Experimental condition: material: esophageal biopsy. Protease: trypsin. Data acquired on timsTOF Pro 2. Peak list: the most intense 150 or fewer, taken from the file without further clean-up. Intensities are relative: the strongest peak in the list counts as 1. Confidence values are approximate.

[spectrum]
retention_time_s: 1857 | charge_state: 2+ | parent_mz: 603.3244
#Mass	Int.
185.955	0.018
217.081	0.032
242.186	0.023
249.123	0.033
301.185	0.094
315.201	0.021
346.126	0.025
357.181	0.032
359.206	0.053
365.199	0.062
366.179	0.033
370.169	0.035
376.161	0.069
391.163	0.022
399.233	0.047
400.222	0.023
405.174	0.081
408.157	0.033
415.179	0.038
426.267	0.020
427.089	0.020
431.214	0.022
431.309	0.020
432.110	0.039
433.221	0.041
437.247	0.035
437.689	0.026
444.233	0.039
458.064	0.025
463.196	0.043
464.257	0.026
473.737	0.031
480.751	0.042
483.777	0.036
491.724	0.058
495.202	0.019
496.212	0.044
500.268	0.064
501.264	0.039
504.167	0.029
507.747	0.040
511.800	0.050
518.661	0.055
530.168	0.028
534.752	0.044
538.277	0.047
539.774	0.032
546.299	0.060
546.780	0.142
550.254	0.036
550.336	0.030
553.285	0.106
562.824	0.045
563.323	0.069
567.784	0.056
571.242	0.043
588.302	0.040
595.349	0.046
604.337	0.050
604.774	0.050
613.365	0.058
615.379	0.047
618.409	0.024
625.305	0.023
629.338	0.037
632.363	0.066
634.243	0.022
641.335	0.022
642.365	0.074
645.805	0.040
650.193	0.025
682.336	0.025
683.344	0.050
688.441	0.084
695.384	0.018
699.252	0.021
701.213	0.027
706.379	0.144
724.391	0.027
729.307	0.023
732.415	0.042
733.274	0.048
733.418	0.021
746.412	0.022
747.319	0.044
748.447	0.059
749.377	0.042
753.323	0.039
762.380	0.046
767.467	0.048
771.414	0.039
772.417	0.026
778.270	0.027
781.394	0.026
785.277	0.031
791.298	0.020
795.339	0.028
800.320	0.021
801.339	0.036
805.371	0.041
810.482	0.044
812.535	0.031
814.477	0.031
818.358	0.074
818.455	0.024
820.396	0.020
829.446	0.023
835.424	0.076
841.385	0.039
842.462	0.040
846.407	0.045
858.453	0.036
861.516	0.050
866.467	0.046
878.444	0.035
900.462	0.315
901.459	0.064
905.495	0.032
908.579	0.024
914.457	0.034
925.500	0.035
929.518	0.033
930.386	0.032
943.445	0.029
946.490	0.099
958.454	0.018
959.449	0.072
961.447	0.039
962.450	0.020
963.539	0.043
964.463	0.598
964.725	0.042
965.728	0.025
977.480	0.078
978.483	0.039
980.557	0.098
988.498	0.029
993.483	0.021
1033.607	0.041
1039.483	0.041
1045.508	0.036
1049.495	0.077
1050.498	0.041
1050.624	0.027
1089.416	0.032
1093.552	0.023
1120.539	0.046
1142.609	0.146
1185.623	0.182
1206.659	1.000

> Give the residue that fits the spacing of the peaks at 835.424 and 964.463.
The two peaks differ by 129.039; this matches glutamate (E), residue mass 129.043.

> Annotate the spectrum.
464.257 y4, 706.379 y6 +IE, 835.424 y7 +E, 964.463 y8 +E, 546.780 y9^2 +K, 242.186 b2 +LK, 500.268 b4 +EE, 613.365 b5 +I, 988.498 b8 +EVM[+15.9949], 301.185 y3-CH4SO, 900.462 y8-CH4SO, 473.737 y8-H2O^2, 538.277 y9-NH3^2, 595.349 b5-H2O, 724.391 b6-H2O, 901.459 y8-CH4SO isotope

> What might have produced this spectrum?
LKEEIEVM[+15.9949]AK (prob. 0.99)

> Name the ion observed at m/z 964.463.
The ion observed at m/z 964.463 is y8. It represents the last 8 residues (EEIEVMAK), charge 1+.

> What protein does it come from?
CAAX prenyl protease 1 homolog (ZMPSTE24, O75844), residues 234 to 243.